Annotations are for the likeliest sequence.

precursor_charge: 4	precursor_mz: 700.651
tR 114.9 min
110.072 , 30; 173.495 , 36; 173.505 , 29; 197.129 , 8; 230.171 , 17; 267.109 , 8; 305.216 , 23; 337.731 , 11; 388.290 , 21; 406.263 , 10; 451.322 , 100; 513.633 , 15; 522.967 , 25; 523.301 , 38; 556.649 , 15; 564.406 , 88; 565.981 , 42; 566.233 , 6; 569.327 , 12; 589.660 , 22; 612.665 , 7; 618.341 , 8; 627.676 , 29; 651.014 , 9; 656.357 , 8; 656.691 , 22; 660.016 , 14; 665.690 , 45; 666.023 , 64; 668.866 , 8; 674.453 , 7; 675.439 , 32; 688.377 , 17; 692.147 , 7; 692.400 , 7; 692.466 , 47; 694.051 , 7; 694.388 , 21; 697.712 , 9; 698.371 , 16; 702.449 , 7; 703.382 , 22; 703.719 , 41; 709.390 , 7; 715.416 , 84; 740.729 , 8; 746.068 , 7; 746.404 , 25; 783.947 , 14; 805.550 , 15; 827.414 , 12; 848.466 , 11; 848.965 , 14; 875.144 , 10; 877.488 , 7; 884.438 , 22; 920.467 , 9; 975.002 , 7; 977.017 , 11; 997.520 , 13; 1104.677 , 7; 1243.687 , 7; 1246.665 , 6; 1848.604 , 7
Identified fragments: 451.322 -> y1, 564.406 -> y2, 692.466 -> y3, 805.550 -> y4, 1104.677 -> y7, 406.263 -> b1, 569.327 -> b2, 698.371 -> b3, 827.414 -> b4, 884.438 -> b5, 997.520 -> b6, 715.416 -> b7^2, 783.947 -> b8^2, 522.967 -> b8^3, 848.466 -> b9^2, 565.981 -> b9^3, 589.660 -> b10^3, 627.676 -> b11^3, 665.690 -> b12^3, 703.382 -> b13^3, 746.068 -> b14^3, 674.453 -> y3-18, 675.439 -> y3-17, 267.109 -> HE internal, 110.072 -> imm. H, 305.216 -> intact tag, 523.301 -> b8^3 iso1, 666.023 -> b12^3 iso1, 703.719 -> b13^3 iso1, 848.965 -> b9^2 iso1
Proposed sequence: (tmtpro)-TYEEGLK(tmtpro)HEANNLQLK(tmtpro)
Assignment confidence: very strong
Formula: C106[13C]21H206N26[15N]6O37 | Share of listed intensity explained: 68% | Bonds covered: 15 of 15 | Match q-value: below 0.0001 | Protein match: Stress-induced-phosphoprotein 1 (Stip1, Q60864) | Protein's organism: Mus musculus | Residues whose order the peaks leave open: none

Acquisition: Taxon: Mus musculus. The proteins underwent trypsin digestion. Fragmentation by HCD; spectra measured on Orbitrap Fusion.